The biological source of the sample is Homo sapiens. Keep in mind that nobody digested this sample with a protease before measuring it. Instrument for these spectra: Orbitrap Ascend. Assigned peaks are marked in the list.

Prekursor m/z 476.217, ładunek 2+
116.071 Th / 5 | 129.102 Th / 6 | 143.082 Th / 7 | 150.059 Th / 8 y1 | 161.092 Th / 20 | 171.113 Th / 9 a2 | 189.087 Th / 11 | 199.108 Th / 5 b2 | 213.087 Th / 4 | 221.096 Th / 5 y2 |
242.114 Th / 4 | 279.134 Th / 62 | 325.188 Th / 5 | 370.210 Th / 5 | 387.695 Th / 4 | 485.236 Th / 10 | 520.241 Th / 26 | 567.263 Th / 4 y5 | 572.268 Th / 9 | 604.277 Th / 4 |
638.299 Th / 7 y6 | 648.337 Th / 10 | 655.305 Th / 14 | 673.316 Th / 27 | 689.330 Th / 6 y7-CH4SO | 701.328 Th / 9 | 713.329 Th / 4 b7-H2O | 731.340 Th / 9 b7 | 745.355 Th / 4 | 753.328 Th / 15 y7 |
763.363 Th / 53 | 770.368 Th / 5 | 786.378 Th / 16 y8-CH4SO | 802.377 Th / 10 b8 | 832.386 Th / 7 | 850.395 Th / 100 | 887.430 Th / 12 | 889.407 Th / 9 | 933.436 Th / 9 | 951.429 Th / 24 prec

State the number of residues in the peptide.
The peptide is 9 residues long.

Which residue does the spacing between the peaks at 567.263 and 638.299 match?
The peaks are 71.036 apart, matching alanine (A) with residue mass 71.037.

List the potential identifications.
TPDAM(+15.99)KAAM
P(correct): 99%

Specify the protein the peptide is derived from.
Ferritin light chain (FTL, P02792), residues 93 to 101.

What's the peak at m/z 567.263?
Ion: y5. m/z: 567.263. Corresponds to the last 5 residues (MKAAM), charge 1+.

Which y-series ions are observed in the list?
y1, y2, y5, y6 and y7.